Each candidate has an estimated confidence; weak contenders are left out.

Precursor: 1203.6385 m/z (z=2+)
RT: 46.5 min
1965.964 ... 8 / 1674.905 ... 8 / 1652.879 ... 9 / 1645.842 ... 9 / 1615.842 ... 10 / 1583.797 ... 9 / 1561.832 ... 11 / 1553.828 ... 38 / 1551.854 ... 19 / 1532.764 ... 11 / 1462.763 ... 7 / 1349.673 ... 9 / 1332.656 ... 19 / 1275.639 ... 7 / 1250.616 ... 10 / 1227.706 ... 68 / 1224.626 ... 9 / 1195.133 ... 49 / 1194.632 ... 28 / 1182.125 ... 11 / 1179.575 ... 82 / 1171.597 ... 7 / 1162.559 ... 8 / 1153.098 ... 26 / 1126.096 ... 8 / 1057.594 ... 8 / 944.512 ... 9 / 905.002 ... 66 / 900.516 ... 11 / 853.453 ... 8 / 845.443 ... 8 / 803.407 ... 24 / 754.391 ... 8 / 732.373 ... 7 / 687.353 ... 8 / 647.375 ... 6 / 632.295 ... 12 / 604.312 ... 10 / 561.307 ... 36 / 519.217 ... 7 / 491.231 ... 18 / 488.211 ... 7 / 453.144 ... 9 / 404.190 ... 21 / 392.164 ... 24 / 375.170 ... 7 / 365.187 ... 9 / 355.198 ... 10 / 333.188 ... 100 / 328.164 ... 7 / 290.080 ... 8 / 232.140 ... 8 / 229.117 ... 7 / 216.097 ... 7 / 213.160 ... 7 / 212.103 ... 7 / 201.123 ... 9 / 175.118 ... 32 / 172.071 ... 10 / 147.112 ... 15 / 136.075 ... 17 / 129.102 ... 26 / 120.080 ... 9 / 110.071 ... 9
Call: unidentified
Neutral mass: 2405.262 Da

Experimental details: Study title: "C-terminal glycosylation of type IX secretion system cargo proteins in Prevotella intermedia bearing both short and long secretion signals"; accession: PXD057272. In terms of species, the sample is from Prevotella intermedia ATCC 25611 = DSM 20706. Conditions of this sample: strain: ATCC 25611; medium: brain-heart infusion and tryptic soy broth with hemin, vitamin K and cysteine; time: 24 h growth. Protein cleavage by trypsin. Acquisition instrument: Orbitrap Fusion Lumos.